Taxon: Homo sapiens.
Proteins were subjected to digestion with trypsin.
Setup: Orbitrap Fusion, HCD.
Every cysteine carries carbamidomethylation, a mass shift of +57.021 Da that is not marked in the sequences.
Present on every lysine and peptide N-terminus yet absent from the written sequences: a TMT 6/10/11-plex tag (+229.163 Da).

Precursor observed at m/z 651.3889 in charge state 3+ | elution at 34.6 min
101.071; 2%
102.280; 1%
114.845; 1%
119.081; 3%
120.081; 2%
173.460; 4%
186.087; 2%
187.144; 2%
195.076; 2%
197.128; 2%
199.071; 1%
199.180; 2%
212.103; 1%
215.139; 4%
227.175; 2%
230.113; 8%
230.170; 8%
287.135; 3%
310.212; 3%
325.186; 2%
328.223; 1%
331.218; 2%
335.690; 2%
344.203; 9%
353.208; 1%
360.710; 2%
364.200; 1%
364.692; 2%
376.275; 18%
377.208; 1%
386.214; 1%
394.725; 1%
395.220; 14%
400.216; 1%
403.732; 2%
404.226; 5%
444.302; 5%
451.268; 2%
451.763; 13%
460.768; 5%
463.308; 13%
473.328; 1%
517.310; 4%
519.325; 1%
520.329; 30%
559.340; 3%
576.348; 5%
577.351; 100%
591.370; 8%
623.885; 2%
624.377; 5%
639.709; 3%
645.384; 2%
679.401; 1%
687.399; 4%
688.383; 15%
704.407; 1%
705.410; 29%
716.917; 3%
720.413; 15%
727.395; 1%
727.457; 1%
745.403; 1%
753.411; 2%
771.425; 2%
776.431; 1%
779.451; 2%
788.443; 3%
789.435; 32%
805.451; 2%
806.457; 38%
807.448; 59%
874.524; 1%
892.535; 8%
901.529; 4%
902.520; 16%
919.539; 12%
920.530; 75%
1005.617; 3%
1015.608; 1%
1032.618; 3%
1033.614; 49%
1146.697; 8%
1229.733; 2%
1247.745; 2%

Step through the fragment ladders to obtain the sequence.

The precursor at m/z 651.3889, charge 3+, has a neutral mass of 1951.145 Da.

For the y series, read from the C-terminus and start from water plus a proton (19.018):
y1 376.275: +357.257 = K(+229.16)
y2 463.308: +87.033 = S
y3 520.329: +57.021 = G
y4 577.351: +57.022 = G
y5 705.410: +128.059 = Q
y6 806.457: +101.047 = T
y7 919.539: +113.082 = L/I
y8 1032.618: +113.079 = L/I
Last y ion to MH+: 919.53 = a gap, not read here

b ions, from the N-terminus, starting at a proton (1.007):
b1 331.218: +330.211 = T with the terminal +229.16
b2 444.302: +113.084 = L/I
b3 591.370: +147.068 = F
b4 720.413: +129.043 = E
b5 807.448: +87.035 = S
b6 920.530: +113.082 = L/I
b7 1033.614: +113.084 = L/I
b8 1146.697: +113.083 = L/I
b9 1247.745: +101.048 = T

The matched sequence, TLFESLLLTQGGSK, has a theoretical mass of 1951.140 Da. Caveat: nothing in these steps tells L from I.

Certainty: 99%
Peak assignments:
  101.071 immonium Q
  120.081 immonium F
  186.087 internal QG
  187.144 internal LT-28
  197.128 internal LT-18
  199.180 internal LL-28
  212.103 internal TQ-18
  215.139 internal LT
  227.175 internal LL
  230.113 internal TQ
  230.170 intact tag
  287.135 internal TQG
  310.212 internal LLT-18
  328.223 internal LLT
  331.218 b1
  344.203 y5-18^2+
  353.208 y5^2+
  376.275 y1
  394.725 y6-18^2+
  395.220 y6-17^2+
  400.216 internal LTQG
  403.732 y6^2+
  444.302 b2
  451.268 y7-18^2+
  451.763 y7-17^2+
  463.308 y2
  520.329 y3
  559.340 y4-18
  577.351 y4
  591.370 b3
  645.384 parent-18^3+
  687.399 y5-18
  688.383 y5-17
  705.410 y5
  720.413 b4
  779.451 a5
  788.443 y6-18
  789.435 b5-18
  806.457 y6
  807.448 b5
  892.535 a6
  901.529 y7-18
  902.520 b6-18
  919.539 y7
  920.530 b6
  1005.617 a7
  1015.608 b7-18
  1032.618 y8
  1033.614 b7
  1146.697 b8
  1229.733 b9-18
  1247.745 b9